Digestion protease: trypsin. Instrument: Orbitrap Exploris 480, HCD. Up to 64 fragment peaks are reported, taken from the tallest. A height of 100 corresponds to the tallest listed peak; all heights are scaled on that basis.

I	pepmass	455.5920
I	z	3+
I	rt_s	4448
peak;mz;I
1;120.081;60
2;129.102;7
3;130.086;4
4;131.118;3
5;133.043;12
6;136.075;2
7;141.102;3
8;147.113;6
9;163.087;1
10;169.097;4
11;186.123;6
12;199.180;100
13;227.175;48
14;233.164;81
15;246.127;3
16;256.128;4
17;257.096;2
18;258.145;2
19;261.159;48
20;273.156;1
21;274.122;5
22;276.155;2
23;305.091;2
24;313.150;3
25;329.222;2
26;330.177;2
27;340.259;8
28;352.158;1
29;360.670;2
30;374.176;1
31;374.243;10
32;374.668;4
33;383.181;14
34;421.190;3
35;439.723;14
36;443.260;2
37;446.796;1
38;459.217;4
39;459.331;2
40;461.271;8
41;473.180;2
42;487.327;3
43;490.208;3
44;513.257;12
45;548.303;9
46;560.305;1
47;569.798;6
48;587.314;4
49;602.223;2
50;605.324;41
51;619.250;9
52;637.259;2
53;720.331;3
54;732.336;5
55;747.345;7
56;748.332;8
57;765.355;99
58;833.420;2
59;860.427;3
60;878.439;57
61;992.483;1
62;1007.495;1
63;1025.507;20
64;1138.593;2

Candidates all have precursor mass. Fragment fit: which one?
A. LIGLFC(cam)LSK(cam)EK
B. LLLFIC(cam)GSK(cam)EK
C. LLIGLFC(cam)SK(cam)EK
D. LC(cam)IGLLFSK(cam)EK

The peptide is LLLFIC(cam)GSK(cam)EK (B). b and y ions with a match: 7 for A, 16 for B, 10 for C and 5 for D.

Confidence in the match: good
Ion assignments:
- 120.081: imm F
- 129.102: y1-H2O
- 130.086: y1-NH3
- 133.043: imm C(cam)
- 147.113: y1
- 199.180: a2
- 227.175: b2
- 233.164: int(LF-CO)
- 246.127: int(IC(cam)-CO)
- 258.145: y2-H2O
- 261.159: int(LF)
- 273.156: int(SK(cam))
- 274.122: int(IC(cam))
- 276.155: y2
- 305.091: int(C(cam)GS)
- 330.177: int(GSK(cam))
- 340.259: b3
- 374.176: y6-H2O²⁺
- 374.243: int(LLF)
- 374.668: y6-NH3²⁺
- 383.181: y6²⁺
- 421.190: int(FIC(cam))
- 439.723: y7²⁺
- 443.260: y3-H2O
- 459.217: int(GSK(cam)E)
- 459.331: a4
- 461.271: y3
- 487.327: b4
- 490.208: int(C(cam)GSK(cam))
- 513.257: y8²⁺
- 548.303: y4
- 569.798: y9²⁺
- 587.314: y5-H2O
- 605.324: y5
- 747.345: y6-H2O
- 748.332: y6-NH3
- 765.355: y6
- 860.427: y7-H2O
- 878.439: y7
- 1007.495: y8-H2O
- 1025.507: y8
- 1138.593: y9